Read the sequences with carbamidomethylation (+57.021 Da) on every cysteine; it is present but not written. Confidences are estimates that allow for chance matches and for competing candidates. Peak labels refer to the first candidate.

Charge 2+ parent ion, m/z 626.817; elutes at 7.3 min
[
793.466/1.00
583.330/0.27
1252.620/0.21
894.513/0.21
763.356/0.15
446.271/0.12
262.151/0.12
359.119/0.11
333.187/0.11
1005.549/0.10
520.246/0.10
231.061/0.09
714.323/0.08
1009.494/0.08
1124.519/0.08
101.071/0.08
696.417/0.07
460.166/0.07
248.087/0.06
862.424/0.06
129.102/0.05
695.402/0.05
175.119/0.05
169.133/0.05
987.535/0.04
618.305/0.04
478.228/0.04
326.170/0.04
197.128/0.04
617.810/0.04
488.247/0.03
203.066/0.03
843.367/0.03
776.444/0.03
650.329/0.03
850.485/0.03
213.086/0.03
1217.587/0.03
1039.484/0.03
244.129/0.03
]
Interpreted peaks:
175.12	y1
333.19	y3
446.27	y4
583.33	y5
696.42	y6
793.47	y7
894.51	y8
231.06	b2
359.12	b3
460.17	b4
776.44	y7-17
1005.55	y9-17
203.07	a2
617.81	precursor-18^2
618.31	precursor-17^2
1252.62	precursor
101.07	immonium Q
Assignment: DDQTPLHISAR
Certainty: 99%
Mods: none; Elemental formula: C52H85N17O19; Calculated mass: 1251.6208 Da; Intensity explained: 67%; Bonds covered: 8 of 10; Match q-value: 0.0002; Precursor neutral mass: 1251.619 Da; Order not fixed by the main ion series: S9-A10

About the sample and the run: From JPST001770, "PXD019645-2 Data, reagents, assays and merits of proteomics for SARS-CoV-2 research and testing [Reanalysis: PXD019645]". Proteolysis: trypsin. Acquired on Orbitrap Fusion Lumos.